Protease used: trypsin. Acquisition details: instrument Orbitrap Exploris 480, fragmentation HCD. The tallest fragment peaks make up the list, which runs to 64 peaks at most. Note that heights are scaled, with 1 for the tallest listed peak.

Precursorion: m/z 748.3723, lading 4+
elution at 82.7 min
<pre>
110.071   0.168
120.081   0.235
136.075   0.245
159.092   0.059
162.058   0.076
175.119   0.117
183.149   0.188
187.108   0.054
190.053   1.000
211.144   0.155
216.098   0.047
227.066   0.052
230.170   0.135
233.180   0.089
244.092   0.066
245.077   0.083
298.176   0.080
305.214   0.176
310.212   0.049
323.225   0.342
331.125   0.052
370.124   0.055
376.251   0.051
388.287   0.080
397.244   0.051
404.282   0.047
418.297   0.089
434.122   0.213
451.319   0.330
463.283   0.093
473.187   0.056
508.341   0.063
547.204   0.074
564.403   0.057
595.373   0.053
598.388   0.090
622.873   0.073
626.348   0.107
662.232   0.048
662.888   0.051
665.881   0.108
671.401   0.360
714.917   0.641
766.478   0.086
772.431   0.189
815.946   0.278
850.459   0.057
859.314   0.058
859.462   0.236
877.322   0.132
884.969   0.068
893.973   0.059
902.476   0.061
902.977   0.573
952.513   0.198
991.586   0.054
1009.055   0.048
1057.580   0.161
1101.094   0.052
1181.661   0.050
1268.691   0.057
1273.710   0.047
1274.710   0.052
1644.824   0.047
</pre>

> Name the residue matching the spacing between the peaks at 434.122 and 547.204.
Difference 113.082, in line with leucine or isoleucine (L/I) (residue mass 113.084).

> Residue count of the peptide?
It has 24 residues.

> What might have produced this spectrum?
* [Acetyl]-M[Oxidation]EDLDQSPLVSSSDSPPRPQPAFK[TMTpro] (prob. 99%)

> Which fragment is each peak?
* 190.053 = b1
* 714.917 = y10 2+
* 902.977 = y14 2+
* 671.401 = y9 2+
* 451.319 = y1
* 815.946 = y12 2+
* 859.462 = y13 2+
* 120.081 = immonium F
* 434.122 = b3
* 952.513 = y15 2+
* 772.431 = y11 2+
* 183.149 = PL-CO internal
* 305.214 = intact tag
* 1057.580 = y17 2+
* 211.144 = PL internal
* 877.322 = b7
* 598.388 = y2
* 766.478 = y4
* 245.077 = ED internal
* 298.176 = SPL internal
* 162.058 = a1
* 547.204 = b4
* 622.873 = y8 2+
* 244.092 = DQ internal
* 893.973 = y14-H2O 2+
* 859.314 = b7-H2O
* 850.459 = y13-H2O 2+
* 473.187 = EDLD internal
* 370.124 = b3-CH4SO
* 991.586 = y6
* 187.108 = VS internal
* 331.125 = DQS internal
* 227.066 = ED-H2O internal
* 1101.094 = y18 2+
* 662.888 = y9-NH3 2+
* 397.244 = SPLV internal
* 310.212 = PLV internal
* 662.232 = b5
* 1009.055 = y16 2+
* 216.098 = QS internal